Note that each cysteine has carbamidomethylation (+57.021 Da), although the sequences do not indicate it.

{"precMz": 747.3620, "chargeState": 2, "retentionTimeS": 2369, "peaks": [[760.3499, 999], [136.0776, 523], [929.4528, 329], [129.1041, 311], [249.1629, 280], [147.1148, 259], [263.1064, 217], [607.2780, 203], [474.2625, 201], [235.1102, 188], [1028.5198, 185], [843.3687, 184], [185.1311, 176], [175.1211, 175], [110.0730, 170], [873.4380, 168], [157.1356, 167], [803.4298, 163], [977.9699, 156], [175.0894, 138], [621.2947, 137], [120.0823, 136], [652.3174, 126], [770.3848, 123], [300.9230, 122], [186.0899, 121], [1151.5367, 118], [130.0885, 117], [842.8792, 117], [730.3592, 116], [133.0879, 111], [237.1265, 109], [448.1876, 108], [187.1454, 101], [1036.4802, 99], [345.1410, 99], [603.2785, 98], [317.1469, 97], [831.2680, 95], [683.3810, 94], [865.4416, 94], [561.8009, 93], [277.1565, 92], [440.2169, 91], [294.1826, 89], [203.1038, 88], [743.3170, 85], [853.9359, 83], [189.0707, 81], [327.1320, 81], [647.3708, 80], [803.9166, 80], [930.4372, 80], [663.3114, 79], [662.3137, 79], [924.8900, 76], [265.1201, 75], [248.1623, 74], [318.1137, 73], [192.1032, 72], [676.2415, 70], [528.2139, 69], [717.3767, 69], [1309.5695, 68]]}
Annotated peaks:
- 147.1148: y1
- 760.3499: y6
- 873.4380: y7
- 1151.5367: y9
- 185.1311: b2
- 621.2947: b6
- 129.1041: y1-H2O
- 130.0885: y1-NH3
- 743.3170: y6-NH3
- 440.2169: b5-H2O
- 603.2785: b6-H2O
- 157.1356: a2
- 136.0776: imm. Y
First choice: LAGTDYLPNCQNK
Estimated probability: 0.90
Mods: only the fixed ones
Elemental formula: C63H100N18O22S
Precursor mass error: +7.6 ppm
Intensity explained: 35%
Cleavages seen: 5 of 12
Protein match: LD-carboxypeptidase (RAK27_04395, A0AAW9JYW6)
Residues: 189-201
Order taken from the database: L1-A2, G3-T4, D5-Y6, P8-N12

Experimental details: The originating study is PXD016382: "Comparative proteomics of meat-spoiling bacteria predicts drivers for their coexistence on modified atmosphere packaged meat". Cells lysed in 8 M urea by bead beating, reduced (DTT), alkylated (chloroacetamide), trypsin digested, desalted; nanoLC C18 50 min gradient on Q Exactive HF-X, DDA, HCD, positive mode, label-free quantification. Recorded for this sample: material: bacterial cells; medium: meat simulation medium; time: exponential growth phase. Enzyme used for proteolysis: trypsin. How were the spectra acquired? On Q Exactive HF-X, using HCD.